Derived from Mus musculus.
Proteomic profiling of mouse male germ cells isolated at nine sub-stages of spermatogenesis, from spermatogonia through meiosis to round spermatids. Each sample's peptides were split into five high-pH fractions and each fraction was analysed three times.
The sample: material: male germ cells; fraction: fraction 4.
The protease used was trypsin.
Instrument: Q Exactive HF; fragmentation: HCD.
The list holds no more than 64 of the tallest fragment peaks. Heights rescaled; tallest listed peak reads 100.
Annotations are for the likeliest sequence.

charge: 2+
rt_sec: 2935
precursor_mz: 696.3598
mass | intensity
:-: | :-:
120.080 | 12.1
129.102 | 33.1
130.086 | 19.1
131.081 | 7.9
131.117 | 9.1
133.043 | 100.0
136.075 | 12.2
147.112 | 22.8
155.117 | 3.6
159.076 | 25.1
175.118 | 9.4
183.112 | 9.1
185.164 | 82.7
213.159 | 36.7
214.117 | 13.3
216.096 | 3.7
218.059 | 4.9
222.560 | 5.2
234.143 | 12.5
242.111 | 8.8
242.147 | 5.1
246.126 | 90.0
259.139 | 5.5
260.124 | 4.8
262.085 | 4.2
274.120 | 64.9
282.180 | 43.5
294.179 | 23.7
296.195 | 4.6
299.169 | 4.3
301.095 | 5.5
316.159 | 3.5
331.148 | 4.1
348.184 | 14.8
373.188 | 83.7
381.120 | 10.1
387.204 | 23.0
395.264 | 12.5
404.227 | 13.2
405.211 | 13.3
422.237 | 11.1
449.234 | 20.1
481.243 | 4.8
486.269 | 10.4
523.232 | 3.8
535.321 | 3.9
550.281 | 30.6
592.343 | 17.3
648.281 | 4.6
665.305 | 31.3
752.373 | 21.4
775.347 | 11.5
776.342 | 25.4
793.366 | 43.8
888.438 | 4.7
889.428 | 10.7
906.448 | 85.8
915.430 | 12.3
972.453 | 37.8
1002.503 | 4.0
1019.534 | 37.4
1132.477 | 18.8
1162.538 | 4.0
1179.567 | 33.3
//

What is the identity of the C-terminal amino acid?
K = lysine.

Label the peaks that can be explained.
y1 147.112, y2 234.143, y3 348.184, y4 449.234, y5 550.281, y6 665.305, y7 793.366, y8 906.448, y9 1019.534, y10 1179.567, b2 213.159, b3 373.188, b4 486.269, y1-H2O 129.102, y1-NH3 130.086, y6-NH3 648.281, y7-H2O 775.347, y7-NH3 776.342, y8-H2O 888.438, y8-NH3 889.428, y9-NH3 1002.503, y10-NH3 1162.538, a2 185.164, TN internal 216.096, IQ internal 242.147, LC(+57.02)-CO internal 246.126, LC(+57.02) internal 274.120, LC(+57.02)I internal 387.204, immonium C(cam) 133.043

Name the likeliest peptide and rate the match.
1. VLC(+57.02)IIQDTTNSK (confident, 99%)
Apparently also in the isolation window: TGTC(+57.02)GYC(+57.02)GLQFK [z=2] - b2 159.076, b3 260.124, y2 294.179, y3 422.237, y4 535.321, y5 592.343, y6 752.373, y7 915.430, y8 972.453